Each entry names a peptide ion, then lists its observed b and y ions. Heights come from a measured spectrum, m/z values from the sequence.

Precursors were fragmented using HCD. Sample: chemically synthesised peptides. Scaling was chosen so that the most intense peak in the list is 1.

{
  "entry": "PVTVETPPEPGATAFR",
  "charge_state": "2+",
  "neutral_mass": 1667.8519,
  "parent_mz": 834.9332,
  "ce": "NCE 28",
  "data": [[175.119, 0.03, "y_1"], [197.128, 0.13, "b_2"], [298.176, 0.24, "b_3"], [393.224, 0.01, "y_3"], [397.245, 0.11, "b_4"], [494.272, 0.01, "y_4"], [521.769, 0.28, "y_10++"], [526.287, 0.20, "b_5"], [565.309, 0.01, "y_5"], [572.293, 0.02, "y_11++"], [627.335, 0.22, "b_6"], [719.383, 0.19, "y_7"], [724.388, 0.02, "b_7"], [945.479, 0.13, "y_9"], [950.483, 0.02, "b_9"], [1042.532, 1.00, "y_10"], [1143.579, 0.30, "y_11"], [1272.622, 0.19, "y_12"], [1371.690, 0.07, "y_13"], [1472.738, 0.09, "y_14"]]
}

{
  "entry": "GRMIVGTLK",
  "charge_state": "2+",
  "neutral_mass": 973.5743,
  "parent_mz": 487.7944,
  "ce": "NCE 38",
  "data": [[147.113, 1.00, "y_1"], [214.130, 0.13, "b_2"], [260.197, 0.28, "y_2"], [345.170, 0.12, "b_3"], [361.245, 0.05, "y_3"], [418.266, 0.07, "y_4"], [458.254, 0.30, "b_4"], [517.334, 0.07, "y_5"], [557.323, 0.28, "b_5"], [614.344, 0.63, "b_6"], [630.419, 0.02, "y_6"], [715.392, 0.76, "b_7"], [761.459, 0.05, "y_7"], [828.476, 0.17, "b_8"]]
}

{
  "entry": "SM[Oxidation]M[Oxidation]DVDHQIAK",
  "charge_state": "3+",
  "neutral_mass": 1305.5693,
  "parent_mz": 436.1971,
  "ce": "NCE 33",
  "data": [[147.113, 1.00, "y_1"], [218.150, 0.50, "y_2"], [235.075, 0.35, "b_2"], [298.679, 0.15, "y_5++"], [331.234, 0.15, "y_3"], [356.193, 0.16, "y_6++"], [405.727, 0.14, "y_7++"], [459.293, 0.20, "y_4"], [463.241, 0.13, "y_8++"], [488.679, 0.12, "b_8++"], [497.137, 0.08, "b_4"], [536.758, 0.09, "y_9++"], [596.352, 0.28, "y_5"], [610.276, 0.68, "y_10++"], [711.378, 0.32, "y_6"], [810.447, 0.13, "y_7"], [925.474, 0.18, "y_8"]]
}

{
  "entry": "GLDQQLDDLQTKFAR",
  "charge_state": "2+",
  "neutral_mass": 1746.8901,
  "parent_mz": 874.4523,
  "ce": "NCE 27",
  "data": [[171.113, 0.14, "b_2"], [175.119, 0.21, "y_1"], [246.156, 0.21, "y_2"], [286.140, 0.17, "b_3"], [393.224, 0.46, "y_3"], [414.198, 0.22, "b_4"], [432.259, 0.03, "y_7++"], [489.772, 0.03, "y_8++"], [521.319, 0.19, "y_4"], [542.257, 0.27, "b_5"], [603.828, 0.06, "y_10++"], [622.367, 0.37, "y_5"], [655.341, 0.16, "b_6"], [667.857, 0.20, "y_11++"], [731.886, 0.59, "y_12++"], [750.426, 0.32, "y_6"], [770.368, 0.10, "b_7"], [789.400, 0.59, "y_13++"], [845.942, 0.09, "y_14++"], [863.510, 0.49, "y_7"], [885.395, 0.13, "b_8"], [978.537, 0.52, "y_8"], [998.479, 0.08, "b_9"], [1093.564, 1.00, "y_9"], [1126.537, 0.06, "b_10"], [1206.648, 0.97, "y_10"], [1227.585, 0.03, "b_11"], [1334.706, 0.34, "y_11"], [1355.680, 0.05, "b_12"], [1462.765, 0.03, "y_12"], [1502.749, 0.05, "b_13"], [1573.786, 0.05, "b_14"], [1577.792, 0.05, "y_13"]]
}

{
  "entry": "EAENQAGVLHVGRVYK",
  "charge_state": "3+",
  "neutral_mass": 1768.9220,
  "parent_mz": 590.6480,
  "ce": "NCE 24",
  "data": [[147.113, 0.07, "y_1"], [201.087, 0.09, "b_2"], [330.130, 0.03, "b_3"], [429.751, 0.08, "y_7++"], [486.293, 0.10, "y_8++"], [535.827, 0.07, "y_9++"], [564.338, 0.58, "y_10++"], [565.346, 0.09, "y_4"], [572.231, 0.08, "b_5"], [599.856, 1.00, "y_11++"], [663.886, 0.39, "y_12++"], [720.907, 0.51, "y_13++"], [785.428, 0.51, "y_14++"], [820.947, 0.03, "y_15++"]]
}

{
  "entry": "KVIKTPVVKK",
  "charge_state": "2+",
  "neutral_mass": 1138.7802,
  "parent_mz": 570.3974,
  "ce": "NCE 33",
  "data": [[147.113, 0.11, "y_1"], [228.171, 0.08, "b_2"], [275.208, 0.07, "y_2"], [341.255, 0.04, "b_3"], [374.276, 0.05, "y_3"], [469.350, 0.03, "b_4"], [497.345, 0.03, "b_9++"], [570.397, 1.00, "y_5"], [671.445, 0.08, "y_6"], [766.519, 0.07, "b_7"], [799.540, 0.09, "y_7"], [865.587, 0.11, "b_8"], [912.624, 0.19, "y_8"], [1011.693, 0.09, "y_9"]]
}

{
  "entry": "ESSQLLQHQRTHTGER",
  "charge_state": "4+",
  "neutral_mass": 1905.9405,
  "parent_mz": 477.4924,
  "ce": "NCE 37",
  "data": [[175.119, 0.36, "y_1"], [217.082, 0.02, "b_2"], [300.148, 0.01, "y_5++"], [361.183, 0.15, "y_3"], [374.523, 0.20, "y_9+++"], [403.211, 0.04, "b_10+++"], [417.210, 0.05, "y_10+++"], [428.723, 0.14, "y_7++"], [454.904, 0.27, "y_11+++"], [462.231, 0.24, "y_4"], [462.233, 0.24, "b_8++"], [492.599, 0.18, "y_12+++"], [492.752, 0.42, "y_8++"], [535.269, 0.02, "b_14+++"], [561.282, 1.00, "y_9++"], [564.296, 0.04, "y_14+++"], [599.290, 0.10, "y_5"], [625.311, 0.81, "y_10++"], [681.853, 0.70, "y_11++"], [700.337, 0.08, "y_6"], [738.395, 0.35, "y_12++"], [802.424, 0.04, "y_13++"]]
}

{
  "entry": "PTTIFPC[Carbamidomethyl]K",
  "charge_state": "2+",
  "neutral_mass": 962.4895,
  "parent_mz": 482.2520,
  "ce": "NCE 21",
  "data": [[147.113, 0.13, "y_1"], [199.108, 0.70, "b_2"], [300.155, 0.16, "b_3"], [307.143, 0.03, "y_2"], [332.678, 0.01, "y_5++"], [383.202, 0.02, "y_6++"], [404.196, 0.45, "y_3"], [413.239, 0.15, "b_4"], [433.726, 0.03, "y_7++"], [551.265, 0.50, "y_4"], [560.308, 0.13, "b_5"], [657.361, 0.01, "b_6"], [664.349, 0.25, "y_5"], [765.396, 1.00, "y_6"], [817.391, 0.05, "b_7"], [866.444, 0.42, "y_7"]]
}

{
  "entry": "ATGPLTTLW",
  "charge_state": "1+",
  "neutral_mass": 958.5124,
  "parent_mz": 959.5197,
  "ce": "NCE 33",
  "data": [[173.092, 0.20, "b_2"], [205.097, 0.60, "y_1"], [230.114, 0.10, "b_3"], [318.181, 0.93, "y_2"], [327.166, 0.47, "b_4"], [440.250, 1.00, "b_5"], [541.298, 0.81, "b_6"], [642.346, 0.40, "b_7"], [730.413, 0.42, "y_6"], [755.430, 0.28, "b_8"], [787.435, 0.21, "y_7"]]
}

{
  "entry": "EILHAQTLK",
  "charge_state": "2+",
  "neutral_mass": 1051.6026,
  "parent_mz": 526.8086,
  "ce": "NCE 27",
  "data": [[147.113, 0.34, "y_1"], [243.134, 0.54, "b_2"], [260.197, 0.10, "y_2"], [346.690, 0.01, "b_6++"], [349.203, 0.60, "y_6++"], [356.218, 0.06, "b_3"], [361.245, 0.09, "y_3"], [397.214, 0.02, "b_7++"], [405.745, 1.00, "y_7++"], [453.756, 0.01, "b_8++"], [462.287, 0.17, "y_8++"], [489.303, 0.11, "y_4"], [493.277, 0.11, "b_4"], [560.340, 0.51, "y_5"], [564.314, 0.06, "b_5"], [692.373, 0.04, "b_6"], [697.399, 0.48, "y_6"], [793.420, 0.08, "b_7"], [810.483, 0.36, "y_7"], [906.504, 0.06, "b_8"], [923.567, 0.01, "y_8"]]
}

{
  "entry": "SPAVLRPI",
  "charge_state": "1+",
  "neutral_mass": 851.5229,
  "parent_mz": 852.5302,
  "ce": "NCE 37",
  "data": [[185.092, 0.17, "b_2"], [229.155, 0.32, "y_2"], [256.129, 1.00, "b_3"], [355.198, 0.59, "b_4"], [385.256, 0.06, "y_3"], [468.282, 0.21, "b_5"], [624.383, 0.46, "b_6"]]
}

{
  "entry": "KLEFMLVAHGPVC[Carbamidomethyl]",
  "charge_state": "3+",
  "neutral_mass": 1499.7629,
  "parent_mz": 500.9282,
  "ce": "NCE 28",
  "data": [[179.048, 1.00, "y_1"], [242.186, 0.03, "b_2"], [278.117, 0.02, "y_2"], [320.647, 0.01, "y_6++"], [370.181, 0.01, "y_7++"], [371.229, 0.04, "b_3"], [375.170, 0.02, "y_3"], [381.715, 0.01, "b_6++"], [426.723, 0.01, "y_8++"], [432.191, 0.06, "y_4"], [518.297, 0.11, "b_4"], [535.297, 0.08, "b_9++"], [563.807, 0.33, "b_10++"], [569.250, 0.04, "y_5"], [612.334, 0.14, "b_11++"], [640.287, 0.12, "y_6"], [649.338, 0.20, "b_5"], [661.868, 0.41, "b_12++"], [739.356, 0.15, "y_7"], [762.422, 0.12, "b_6"], [852.440, 0.05, "y_8"], [861.490, 0.04, "b_7"], [932.527, 0.06, "b_8"], [983.480, 0.01, "y_9"], [1069.586, 0.04, "b_9"], [1126.608, 0.03, "b_10"]]
}

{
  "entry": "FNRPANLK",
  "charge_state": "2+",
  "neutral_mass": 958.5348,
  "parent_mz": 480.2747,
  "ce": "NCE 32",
  "data": [[147.113, 0.49, "y_1"], [260.197, 0.18, "y_2"], [262.119, 0.05, "b_2"], [293.658, 0.01, "b_5++"], [349.719, 0.02, "y_6++"], [350.680, 0.19, "b_6++"], [374.240, 0.04, "y_3"], [406.741, 0.05, "y_7++"], [407.222, 0.05, "b_7++"], [418.220, 0.21, "b_3"], [445.277, 0.01, "y_4"], [515.273, 0.01, "b_4"], [542.330, 0.15, "y_5"], [586.310, 0.14, "b_5"], [698.431, 0.05, "y_6"], [700.353, 1.00, "b_6"], [812.474, 0.09, "y_7"], [813.437, 0.32, "b_7"]]
}